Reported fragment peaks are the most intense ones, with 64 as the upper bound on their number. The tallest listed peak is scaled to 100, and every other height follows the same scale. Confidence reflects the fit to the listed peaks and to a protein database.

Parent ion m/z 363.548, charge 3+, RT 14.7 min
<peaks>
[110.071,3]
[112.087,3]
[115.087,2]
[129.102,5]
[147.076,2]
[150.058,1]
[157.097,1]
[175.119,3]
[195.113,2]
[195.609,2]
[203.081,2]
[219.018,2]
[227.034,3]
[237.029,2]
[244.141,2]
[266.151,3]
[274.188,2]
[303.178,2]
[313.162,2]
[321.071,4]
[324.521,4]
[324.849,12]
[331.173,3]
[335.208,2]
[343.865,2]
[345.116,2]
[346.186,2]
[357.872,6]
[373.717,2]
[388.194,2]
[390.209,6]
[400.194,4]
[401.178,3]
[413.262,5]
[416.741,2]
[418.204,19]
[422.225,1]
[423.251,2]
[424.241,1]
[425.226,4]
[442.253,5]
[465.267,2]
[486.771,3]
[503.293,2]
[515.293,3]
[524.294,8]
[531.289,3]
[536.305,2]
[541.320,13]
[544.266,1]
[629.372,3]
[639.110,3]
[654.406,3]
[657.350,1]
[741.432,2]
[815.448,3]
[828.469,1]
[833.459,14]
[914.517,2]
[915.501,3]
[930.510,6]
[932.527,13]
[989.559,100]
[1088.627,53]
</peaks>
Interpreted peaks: 274.188 -> y2, 423.251 -> y7++, 932.527 -> y8, 244.141 -> b2, 331.173 -> b3, 418.204 -> b4, 531.289 -> b5, 266.151 -> b5++, 815.448 -> b7, 413.262 -> y3-NH3, 541.320 -> y4-NH3, 654.406 -> y5-NH3, 741.432 -> y6-NH3, 828.469 -> y7-NH3, 914.517 -> y8-H2O, 915.501 -> y8-NH3, 313.162 -> b3-H2O, 400.194 -> b4-H2O, 401.178 -> b4-NH3, 303.178 -> a3, 390.209 -> a4, 503.293 -> a5, 357.872 -> precursor-NH3+++, 1088.627 -> precursor, 112.087 -> imm(R-NH3)
Leading candidate: RSSSLQRRV
Confidence in the match: 0.99
Modified residues: none
Formula: C43H81N19O14
Share of listed intensity explained: 42%
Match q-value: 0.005
Protein match: Dedicator of cytokinesis protein 8 (DOCK8, Q8NF50)
Location: 493-501

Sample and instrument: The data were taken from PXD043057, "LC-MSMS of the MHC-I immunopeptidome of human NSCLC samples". The sample originates from Homo sapiens. These are peptides measured without any protease digest. MS/MS acquired on orbitrap.